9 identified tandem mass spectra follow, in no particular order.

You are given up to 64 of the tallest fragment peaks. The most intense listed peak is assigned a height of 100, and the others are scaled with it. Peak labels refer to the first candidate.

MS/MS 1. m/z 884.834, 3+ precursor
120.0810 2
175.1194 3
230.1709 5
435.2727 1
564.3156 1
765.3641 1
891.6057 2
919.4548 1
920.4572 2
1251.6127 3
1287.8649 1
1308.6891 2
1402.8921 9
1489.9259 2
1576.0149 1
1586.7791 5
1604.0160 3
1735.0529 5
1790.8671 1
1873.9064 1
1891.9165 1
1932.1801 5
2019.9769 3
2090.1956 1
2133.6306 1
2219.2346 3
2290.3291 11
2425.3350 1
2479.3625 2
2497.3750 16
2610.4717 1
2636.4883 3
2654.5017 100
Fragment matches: 120.08 is immonium F, 175.12 is y1, 230.17 is cleaved tag, 435.27 is y3, 564.32 is y4, 919.45 is y7, 1287.86 is b5, 1402.89 is b6, 1489.93 is b7
Best hit: (tmt)-K(tmt)LK(tmt)TEDSLMPEEEFLR
P(correct): 90%
Modifications: a TMT 6/10/11-plex tag on the N-terminus, a TMT 6/10/11-plex tag on K1 and a TMT 6/10/11-plex tag on K3
Matched intensity: 12%

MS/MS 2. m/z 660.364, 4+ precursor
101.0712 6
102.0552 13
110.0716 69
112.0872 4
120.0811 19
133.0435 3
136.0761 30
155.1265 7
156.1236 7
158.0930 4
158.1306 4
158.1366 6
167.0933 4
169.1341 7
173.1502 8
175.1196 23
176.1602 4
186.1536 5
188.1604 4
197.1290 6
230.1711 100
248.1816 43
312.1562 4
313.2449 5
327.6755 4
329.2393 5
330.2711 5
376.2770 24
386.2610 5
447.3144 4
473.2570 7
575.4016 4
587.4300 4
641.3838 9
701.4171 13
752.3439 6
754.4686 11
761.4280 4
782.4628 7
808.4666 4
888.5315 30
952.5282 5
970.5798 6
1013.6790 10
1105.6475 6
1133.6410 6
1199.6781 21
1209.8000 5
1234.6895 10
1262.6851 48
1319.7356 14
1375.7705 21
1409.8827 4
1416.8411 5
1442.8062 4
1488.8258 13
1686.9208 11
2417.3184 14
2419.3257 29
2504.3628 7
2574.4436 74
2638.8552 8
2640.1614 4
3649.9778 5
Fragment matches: 102.06 is immonium E, 112.09 is immonium R-NH3, 133.04 is immonium C(cam), 136.08 is immonium Y, 158.09 is y1-NH3, 175.12 is y1, 230.17 is cleaved tag, 888.53 is y5-CH4SO, 952.53 is y5, 970.58 is b4, 1105.65 is a5, 1133.64 is b5, 1199.68 is y8-CH4SO, 1234.69 is a6, 1262.69 is b6, 1375.77 is b7, 1686.92 is b10
Best hit: (tmt)-YK(tmt)YGYEIPVDM(ox)LC(cam)K(tmt)R
P(correct): 90%
Modifications: a TMT 6/10/11-plex tag on the N-terminus, a TMT 6/10/11-plex tag on K2, oxidation on M11, carbamidomethylation on C13 and a TMT 6/10/11-plex tag on K14
Matched intensity: 40%

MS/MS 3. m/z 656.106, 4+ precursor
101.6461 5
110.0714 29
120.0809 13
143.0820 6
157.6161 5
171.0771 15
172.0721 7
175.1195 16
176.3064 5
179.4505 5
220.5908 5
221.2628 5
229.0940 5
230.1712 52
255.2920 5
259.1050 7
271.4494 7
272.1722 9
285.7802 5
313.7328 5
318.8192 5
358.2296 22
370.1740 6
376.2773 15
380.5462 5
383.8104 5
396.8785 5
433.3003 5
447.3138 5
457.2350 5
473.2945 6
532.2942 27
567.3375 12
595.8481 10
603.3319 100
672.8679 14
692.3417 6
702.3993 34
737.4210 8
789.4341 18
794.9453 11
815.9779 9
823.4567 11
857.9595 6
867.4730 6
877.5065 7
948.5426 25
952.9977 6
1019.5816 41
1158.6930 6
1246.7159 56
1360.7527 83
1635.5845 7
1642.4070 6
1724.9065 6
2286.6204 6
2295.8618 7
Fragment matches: 143.08 is int(AA), 172.07 is int(GN), 175.12 is y1, 229.09 is int(NGG), 230.17 is cleaved tag, 259.11 is int(SGN), 358.23 is b1, 532.29 is b3, 603.33 is b4, 702.40 is b5, 737.42 is y14++, 789.43 is b6, 857.96 is y17-NH3++, 877.51 is y7, 948.54 is y8, 1019.58 is y9, 1246.72 is y12, 1360.75 is y13
Best hit: (tmt)-QSSAVSTSGNLNGGIAAGSSGK(tmt)GR
P(correct): 99%
Modifications: a TMT 6/10/11-plex tag on the N-terminus and a TMT 6/10/11-plex tag on K22
Matched intensity: 63%

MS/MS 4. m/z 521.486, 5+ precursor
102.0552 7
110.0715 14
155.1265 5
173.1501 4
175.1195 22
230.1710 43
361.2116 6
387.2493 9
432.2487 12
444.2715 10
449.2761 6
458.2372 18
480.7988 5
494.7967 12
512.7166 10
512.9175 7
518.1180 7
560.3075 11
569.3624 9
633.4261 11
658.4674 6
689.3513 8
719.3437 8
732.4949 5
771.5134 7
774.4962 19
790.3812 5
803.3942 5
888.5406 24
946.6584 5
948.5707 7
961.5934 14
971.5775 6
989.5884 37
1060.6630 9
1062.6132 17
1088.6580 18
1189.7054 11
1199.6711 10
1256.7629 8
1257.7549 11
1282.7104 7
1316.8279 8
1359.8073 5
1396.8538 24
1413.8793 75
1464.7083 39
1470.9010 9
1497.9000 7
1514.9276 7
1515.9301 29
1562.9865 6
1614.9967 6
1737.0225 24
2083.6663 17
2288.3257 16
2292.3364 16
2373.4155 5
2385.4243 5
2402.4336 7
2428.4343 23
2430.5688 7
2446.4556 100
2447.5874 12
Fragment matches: 102.06 is immonium E, 110.07 is immonium H, 175.12 is y1, 230.17 is cleaved tag, 361.21 is b1, 432.25 is b2, 560.31 is b3, 689.35 is b4, 732.49 is y4, 803.39 is b5, 948.57 is y6, 1062.61 is y7, 1199.67 is y8, 1282.71 is y9-CH4SO, 1737.02 is y11-CH4SO
Best hit: (tmt)-MAQENPK(tmt)M(ox)HNSEISK(tmt)R
P(correct): 90%
Modifications: a TMT 6/10/11-plex tag on the N-terminus, a TMT 6/10/11-plex tag on K7, oxidation on M8 and a TMT 6/10/11-plex tag on K15
Matched intensity: 22%

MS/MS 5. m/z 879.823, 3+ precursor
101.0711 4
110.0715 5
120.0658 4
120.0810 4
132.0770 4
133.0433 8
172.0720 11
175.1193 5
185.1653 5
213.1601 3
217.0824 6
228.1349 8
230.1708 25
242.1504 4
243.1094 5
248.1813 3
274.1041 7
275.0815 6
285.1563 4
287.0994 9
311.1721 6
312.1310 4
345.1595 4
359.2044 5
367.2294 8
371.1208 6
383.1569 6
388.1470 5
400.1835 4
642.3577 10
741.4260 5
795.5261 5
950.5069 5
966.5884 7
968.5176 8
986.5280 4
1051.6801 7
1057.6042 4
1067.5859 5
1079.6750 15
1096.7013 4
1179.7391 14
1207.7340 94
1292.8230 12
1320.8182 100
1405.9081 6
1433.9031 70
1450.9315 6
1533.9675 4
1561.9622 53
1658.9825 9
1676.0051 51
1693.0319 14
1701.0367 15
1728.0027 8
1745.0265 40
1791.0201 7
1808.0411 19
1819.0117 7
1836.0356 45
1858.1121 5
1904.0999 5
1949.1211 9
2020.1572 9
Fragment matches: 101.07 is immonium Q, 110.07 is immonium H, 120.07 is y1, 133.04 is immonium C(cam), 172.07 is int(GN), 185.17 is int(VL-CO), 213.16 is int(VL), 217.08 is y2-H2O, 228.13 is int(NL), 230.17 is cleaved tag, 242.15 is int(LQ), 243.11 is int(QN), 274.10 is y3-H2O, 275.08 is int(NC(cam)), 285.16 is int(GNL), 287.10 is int(NGD), 345.16 is int(C(cam)LA), 367.23 is b1, 388.15 is y4-H2O, 400.18 is int(LNGD), 795.53 is b3, 966.59 is b5, 1051.68 is a6, 1079.68 is b6, 1179.74 is a7, 1207.73 is b7, 1292.82 is a8, 1320.82 is b8, 1405.91 is a9, 1433.90 is b9, 1533.97 is a10, 1561.96 is b10, 1658.98 is b11-NH3, 1676.01 is b11, 1808.04 is a12, 1819.01 is b12-NH3, 1836.04 is b12, 1949.12 is b13, 2020.16 is b14
Best hit: (tmt)-HAK(tmt)GNLQLLQNC(cam)LAVLNGDT
P(correct): 99%
Modifications: a TMT 6/10/11-plex tag on the N-terminus, a TMT 6/10/11-plex tag on K3 and carbamidomethylation on C12
Matched intensity: 78%

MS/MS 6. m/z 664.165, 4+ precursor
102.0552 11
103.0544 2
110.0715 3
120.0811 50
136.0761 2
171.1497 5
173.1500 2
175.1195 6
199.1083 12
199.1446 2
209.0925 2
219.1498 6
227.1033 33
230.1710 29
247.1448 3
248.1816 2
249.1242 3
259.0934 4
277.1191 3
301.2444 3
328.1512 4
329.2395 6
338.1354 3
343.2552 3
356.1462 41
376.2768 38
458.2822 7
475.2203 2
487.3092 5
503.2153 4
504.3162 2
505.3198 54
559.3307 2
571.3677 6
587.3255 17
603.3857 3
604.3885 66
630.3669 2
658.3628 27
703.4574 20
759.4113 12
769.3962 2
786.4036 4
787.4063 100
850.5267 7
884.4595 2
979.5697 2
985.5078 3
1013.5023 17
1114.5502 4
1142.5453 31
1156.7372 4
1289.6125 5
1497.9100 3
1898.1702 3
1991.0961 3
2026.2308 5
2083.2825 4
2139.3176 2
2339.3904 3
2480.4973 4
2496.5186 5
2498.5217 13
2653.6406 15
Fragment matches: 175.12 is y1, 230.17 is cleaved tag, 343.26 is b1, 571.37 is b3, 1156.74 is b6, 1497.91 is y10, 1898.17 is b10, 2026.23 is b11, 2083.28 is y13, 2139.32 is b12, 2653.64 is prec
Best hit: (tmt)-LIDLK(tmt)DK(tmt)QQQQLLNLR
P(correct): 90%
Modifications: a TMT 6/10/11-plex tag on the N-terminus, a TMT 6/10/11-plex tag on K5 and a TMT 6/10/11-plex tag on K7
Matched intensity: 11%

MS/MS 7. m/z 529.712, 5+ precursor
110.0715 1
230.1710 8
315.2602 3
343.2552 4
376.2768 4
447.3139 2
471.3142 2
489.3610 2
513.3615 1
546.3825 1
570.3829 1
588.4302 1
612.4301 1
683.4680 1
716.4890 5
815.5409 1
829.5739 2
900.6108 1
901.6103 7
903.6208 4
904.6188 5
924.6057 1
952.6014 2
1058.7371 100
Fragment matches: 230.17 is cleaved tag, 315.26 is a1, 343.26 is b1, 376.28 is y1, 489.36 is y2, 513.36 is b3, 588.43 is y3
Best hit: (tmt)-LGLDYEERVLPSIVNEVLK(tmt)
P(correct): 85%
Modifications: a TMT 6/10/11-plex tag on the N-terminus and a TMT 6/10/11-plex tag on K19
Matched intensity: 14%

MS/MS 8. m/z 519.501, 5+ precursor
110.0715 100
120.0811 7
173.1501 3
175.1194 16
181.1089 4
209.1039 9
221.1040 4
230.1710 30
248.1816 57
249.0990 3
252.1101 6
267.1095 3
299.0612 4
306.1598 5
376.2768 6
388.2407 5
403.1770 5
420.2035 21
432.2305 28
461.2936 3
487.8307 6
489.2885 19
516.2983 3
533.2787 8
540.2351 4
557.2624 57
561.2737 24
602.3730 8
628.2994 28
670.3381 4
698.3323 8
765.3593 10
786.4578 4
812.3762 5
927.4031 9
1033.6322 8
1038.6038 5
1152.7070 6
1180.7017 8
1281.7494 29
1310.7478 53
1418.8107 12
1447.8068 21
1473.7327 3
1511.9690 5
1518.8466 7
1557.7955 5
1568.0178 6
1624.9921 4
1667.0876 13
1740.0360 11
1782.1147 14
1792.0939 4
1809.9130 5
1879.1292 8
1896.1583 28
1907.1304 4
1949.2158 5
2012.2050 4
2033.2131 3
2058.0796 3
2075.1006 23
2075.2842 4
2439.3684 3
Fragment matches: 110.07 is immonium H, 120.08 is immonium F, 230.17 is cleaved tag, 376.28 is y1, 432.23 is b2, 533.28 is a3, 561.27 is b3, 670.34 is a4, 698.33 is b4, 812.38 is b5, 927.40 is b6, 1568.02 is y7, 1667.09 is y8, 1782.11 is y9, 1879.13 is y10-NH3, 1896.16 is y10, 2033.21 is y11
Best hit: (tmt)-SDEHNDVQK(tmt)K(tmt)TFTK(tmt)
P(correct): 99%
Modifications: a TMT 6/10/11-plex tag on the N-terminus, a TMT 6/10/11-plex tag on K9, a TMT 6/10/11-plex tag on K10 and a TMT 6/10/11-plex tag on K14
Matched intensity: 37%

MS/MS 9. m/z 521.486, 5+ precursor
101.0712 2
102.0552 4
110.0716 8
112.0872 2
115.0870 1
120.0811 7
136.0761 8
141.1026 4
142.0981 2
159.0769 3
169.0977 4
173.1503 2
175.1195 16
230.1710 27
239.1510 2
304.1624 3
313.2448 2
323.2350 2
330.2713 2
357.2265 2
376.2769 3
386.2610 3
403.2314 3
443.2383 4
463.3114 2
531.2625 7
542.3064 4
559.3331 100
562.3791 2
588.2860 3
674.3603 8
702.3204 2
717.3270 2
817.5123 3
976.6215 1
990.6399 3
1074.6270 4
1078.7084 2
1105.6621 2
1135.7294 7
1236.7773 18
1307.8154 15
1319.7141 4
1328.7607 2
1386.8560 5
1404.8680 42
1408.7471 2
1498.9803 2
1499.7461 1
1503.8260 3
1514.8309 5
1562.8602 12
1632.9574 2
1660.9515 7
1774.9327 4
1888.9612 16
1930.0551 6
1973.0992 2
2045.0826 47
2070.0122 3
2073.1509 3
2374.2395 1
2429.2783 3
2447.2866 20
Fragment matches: 102.06 is immonium E, 112.09 is immonium R-NH3, 159.08 is int(SA), 175.12 is y1, 230.17 is cleaved tag, 304.16 is y2, 443.24 is y3-NH3, 531.26 is b3, 542.31 is y4-NH3, 559.33 is y4, 588.29 is b4, 674.36 is y5, 717.33 is b5, 1632.96 is a10, 1660.95 is b10, 1930.06 is b13, 2045.08 is b14, 2073.15 is y15, 2429.28 is b17
Best hit: (tmt)-EGDGEAK(tmt)SAK(tmt)PGDDVRER
P(correct): 90%
Modifications: a TMT 6/10/11-plex tag on the N-terminus, a TMT 6/10/11-plex tag on K7 and a TMT 6/10/11-plex tag on K10
Matched intensity: 51%

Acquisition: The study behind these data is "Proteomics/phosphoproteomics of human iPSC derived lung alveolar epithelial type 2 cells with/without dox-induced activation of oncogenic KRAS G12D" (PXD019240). The biological material was derived from Homo sapiens. Digestion of the proteins employed trypsin. Acquisition instrument: Q Exactive HF-X. Where isotope peaks gave a fragment's charge, it was converted to its singly charged m/z.